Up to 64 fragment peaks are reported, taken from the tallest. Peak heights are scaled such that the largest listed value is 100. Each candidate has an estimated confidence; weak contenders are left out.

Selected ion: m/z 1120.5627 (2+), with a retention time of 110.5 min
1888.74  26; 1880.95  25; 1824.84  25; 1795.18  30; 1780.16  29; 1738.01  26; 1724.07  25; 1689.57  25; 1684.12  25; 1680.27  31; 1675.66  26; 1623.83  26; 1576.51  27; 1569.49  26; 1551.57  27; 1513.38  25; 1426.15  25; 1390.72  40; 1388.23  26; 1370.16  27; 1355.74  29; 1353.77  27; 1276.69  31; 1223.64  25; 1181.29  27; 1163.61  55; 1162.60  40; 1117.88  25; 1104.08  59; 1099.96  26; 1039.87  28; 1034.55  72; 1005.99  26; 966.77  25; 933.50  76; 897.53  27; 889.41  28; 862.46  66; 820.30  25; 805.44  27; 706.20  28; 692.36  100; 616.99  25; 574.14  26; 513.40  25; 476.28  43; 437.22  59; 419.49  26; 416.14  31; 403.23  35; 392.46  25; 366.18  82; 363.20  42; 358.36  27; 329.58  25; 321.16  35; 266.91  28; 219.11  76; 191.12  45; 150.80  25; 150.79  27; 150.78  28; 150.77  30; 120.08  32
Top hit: AFFALNDADLQTAGISELSTR (prob. 0.99)
Molecular formula: C98H154N26O34; Precursor error: -0.5 ppm; Share of listed intensity explained: 40%; Bonds covered: 12 of 20; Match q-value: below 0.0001; Taxon: Chlamydomonas reinhardtii; Residues whose order the peaks leave open: A1-F2, L5-A8, D9-L10, S16-E17, S19-R21
Peak labels: 120.08 [imm F]; 191.12 [a2]; 219.11 [b2]; 363.20 [y3]; 366.18 [b3]; 416.14 [int. NDAD]; 437.22 [b4]; 476.28 [y4]; 692.36 [y6]; 805.44 [y7]; 862.46 [y8]; 933.50 [y9]; 1034.55 [y10]; 1162.60 [y11]; 1163.61 [y11 isotope]; 1390.72 [y13]

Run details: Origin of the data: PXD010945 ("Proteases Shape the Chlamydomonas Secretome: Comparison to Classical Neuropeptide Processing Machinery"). Derived from Chlamydomonas reinhardtii. Conditions of this sample: material: soluble secretome of mating gametes; extract: SDS-PAGE gel slice, tryptic digest. enzyme=trypsin. The peptides were measured on Orbitrap Fusion.